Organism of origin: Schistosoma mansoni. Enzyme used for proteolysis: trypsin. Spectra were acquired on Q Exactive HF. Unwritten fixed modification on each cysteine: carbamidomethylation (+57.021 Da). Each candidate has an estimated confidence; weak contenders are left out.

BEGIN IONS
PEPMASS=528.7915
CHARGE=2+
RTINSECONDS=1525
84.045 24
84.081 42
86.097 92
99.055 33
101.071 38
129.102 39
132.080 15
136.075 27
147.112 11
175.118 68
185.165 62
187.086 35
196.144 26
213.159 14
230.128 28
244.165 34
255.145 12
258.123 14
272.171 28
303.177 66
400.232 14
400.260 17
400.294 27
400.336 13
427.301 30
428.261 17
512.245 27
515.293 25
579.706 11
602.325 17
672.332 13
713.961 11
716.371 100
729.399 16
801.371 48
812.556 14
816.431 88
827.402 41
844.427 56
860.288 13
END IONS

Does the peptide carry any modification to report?
Modifications to report: none.

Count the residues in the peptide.
Its length is 10 residues.

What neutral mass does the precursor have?
The m/z less the proton mass (1.00728), all multiplied by 2, is 1055.568 Da.

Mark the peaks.
m/z 175.118: y1
m/z 272.171: y2
m/z 428.261: y4
m/z 515.293: y5
m/z 602.325: y6
m/z 716.371: y7
m/z 844.427: y8
m/z 213.159: b2
m/z 255.145: y2-NH3
m/z 827.402: y8-NH3
m/z 185.165: a2
m/z 84.045: Imm-Q-NH3
m/z 86.097: Imm-L/I
m/z 101.071: Imm-Q

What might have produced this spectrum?
VLQNSSGVPR
Estimated confidence: 99%
Alternative assignments: none close

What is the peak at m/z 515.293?
m/z 515.293 corresponds to y5, i.e. the last 5 residues (SGVPR), charge 1+.

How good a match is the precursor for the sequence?
A theoretical m/z of 528.7935 puts the error at -3.7 ppm.

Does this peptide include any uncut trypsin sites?
None present.